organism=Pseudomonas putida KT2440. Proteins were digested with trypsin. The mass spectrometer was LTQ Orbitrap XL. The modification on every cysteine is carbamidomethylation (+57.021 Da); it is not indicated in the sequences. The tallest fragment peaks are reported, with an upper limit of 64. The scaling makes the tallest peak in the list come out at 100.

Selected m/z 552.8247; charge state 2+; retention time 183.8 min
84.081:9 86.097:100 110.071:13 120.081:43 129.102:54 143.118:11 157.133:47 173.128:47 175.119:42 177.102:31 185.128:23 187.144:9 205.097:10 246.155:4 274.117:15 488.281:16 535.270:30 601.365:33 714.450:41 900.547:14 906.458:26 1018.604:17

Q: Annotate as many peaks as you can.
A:
175.119 y1
246.155 y2
488.281 y4
601.365 y5
714.450 y6
900.547 y8
205.097 b2
274.117 b3-H2O
177.102 a2
86.097 immonium L/I
120.081 immonium F

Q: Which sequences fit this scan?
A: GFSVILLEAR (confident, 99%)

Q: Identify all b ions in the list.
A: b2.

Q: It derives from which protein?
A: Oxidoreductase (PP_5273, Q88CA8), residues 53 to 62.